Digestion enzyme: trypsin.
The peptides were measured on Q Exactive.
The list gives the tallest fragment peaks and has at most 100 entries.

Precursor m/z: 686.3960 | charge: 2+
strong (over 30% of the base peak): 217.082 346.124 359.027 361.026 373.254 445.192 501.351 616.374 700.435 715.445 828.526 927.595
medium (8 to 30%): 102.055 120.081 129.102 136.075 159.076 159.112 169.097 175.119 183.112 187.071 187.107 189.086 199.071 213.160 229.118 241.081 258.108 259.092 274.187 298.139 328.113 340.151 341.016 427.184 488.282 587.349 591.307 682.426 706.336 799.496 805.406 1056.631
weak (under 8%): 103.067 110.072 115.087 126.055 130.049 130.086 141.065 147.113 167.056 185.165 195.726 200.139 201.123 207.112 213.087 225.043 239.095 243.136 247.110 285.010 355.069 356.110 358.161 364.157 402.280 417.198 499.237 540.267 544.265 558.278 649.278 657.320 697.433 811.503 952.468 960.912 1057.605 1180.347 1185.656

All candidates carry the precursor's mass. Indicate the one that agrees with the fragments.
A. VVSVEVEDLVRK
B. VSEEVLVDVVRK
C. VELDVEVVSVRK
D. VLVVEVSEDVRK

Answer: B

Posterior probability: 99%
Assignments: 102.055 [imm(E)], 129.102 [y1-H2O], 130.086 [y1-NH3], 147.113 [y1], 159.112 [a2], 169.097 [b2-H2O], 187.107 [b2], 298.139 [b3-H2O], 328.113 [internal SEE-H2O], 340.151 [internal EEV-H2O], 346.124 [internal SEE], 358.161 [internal EEV], 402.280 [y3], 417.198 [a4], 427.184 [b4-H2O], 445.192 [b4], 501.351 [y4], 544.265 [b5], 616.374 [y5], 697.433 [y6-H2O], 715.445 [y6], 811.503 [y7-NH3], 828.526 [y7], 927.595 [y8], 1056.631 [y9]